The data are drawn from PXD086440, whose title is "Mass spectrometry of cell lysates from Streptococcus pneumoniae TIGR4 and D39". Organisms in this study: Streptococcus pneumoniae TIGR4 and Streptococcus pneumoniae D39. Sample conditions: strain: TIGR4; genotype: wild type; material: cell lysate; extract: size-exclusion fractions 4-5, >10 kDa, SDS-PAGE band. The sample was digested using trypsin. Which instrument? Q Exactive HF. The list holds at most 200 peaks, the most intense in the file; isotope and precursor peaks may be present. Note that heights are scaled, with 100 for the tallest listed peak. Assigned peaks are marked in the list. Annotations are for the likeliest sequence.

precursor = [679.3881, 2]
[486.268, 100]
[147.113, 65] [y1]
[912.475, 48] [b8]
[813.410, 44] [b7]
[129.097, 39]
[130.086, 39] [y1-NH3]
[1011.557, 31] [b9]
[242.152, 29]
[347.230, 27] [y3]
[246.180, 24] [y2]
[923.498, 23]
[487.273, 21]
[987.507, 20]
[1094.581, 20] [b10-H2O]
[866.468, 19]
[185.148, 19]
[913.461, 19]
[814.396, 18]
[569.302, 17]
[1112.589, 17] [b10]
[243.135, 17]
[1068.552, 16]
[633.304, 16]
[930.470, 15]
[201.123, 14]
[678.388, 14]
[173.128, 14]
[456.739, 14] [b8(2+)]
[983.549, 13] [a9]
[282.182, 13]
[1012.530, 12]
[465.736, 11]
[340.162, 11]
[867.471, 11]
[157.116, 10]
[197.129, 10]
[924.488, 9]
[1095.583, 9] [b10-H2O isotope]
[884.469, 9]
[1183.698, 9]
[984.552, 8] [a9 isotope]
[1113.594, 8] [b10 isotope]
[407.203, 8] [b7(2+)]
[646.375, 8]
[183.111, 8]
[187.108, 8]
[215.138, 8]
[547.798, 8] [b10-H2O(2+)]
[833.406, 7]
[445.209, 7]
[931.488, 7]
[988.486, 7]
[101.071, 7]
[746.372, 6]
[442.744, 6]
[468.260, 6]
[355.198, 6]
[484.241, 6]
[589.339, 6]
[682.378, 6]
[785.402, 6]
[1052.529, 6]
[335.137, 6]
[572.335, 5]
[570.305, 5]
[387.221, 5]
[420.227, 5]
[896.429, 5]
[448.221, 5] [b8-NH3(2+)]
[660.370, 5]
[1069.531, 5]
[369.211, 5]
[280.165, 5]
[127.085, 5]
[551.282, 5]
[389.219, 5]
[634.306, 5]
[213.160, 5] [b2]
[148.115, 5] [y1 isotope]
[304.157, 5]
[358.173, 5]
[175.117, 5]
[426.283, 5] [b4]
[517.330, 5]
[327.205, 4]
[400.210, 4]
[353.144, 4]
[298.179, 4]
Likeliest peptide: LVGREEEVVTVK
Chance of being right: 99%
Lower-ranked matches: n/a
Modified residues: none
Elemental formula: C59H104N16O20
Theoretical neutral mass: 1356.7613 Da
Intensity explained: 34%
Bonds covered: 7 of 11
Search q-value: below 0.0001
Protein match: Small ribosomal subunit protein bS1 (rpsA, Q8CWR9)
Protein positions: 102-113
Organism: Streptococcus pneumoniae
Stretches of unproven order: L1-V2, G3-R4
Probably co-isolated: GALEGPSIM[+15.9949]PGGQK (2+), giving 242.152 b3, 486.268 y5, 633.304 y6, 930.470 y9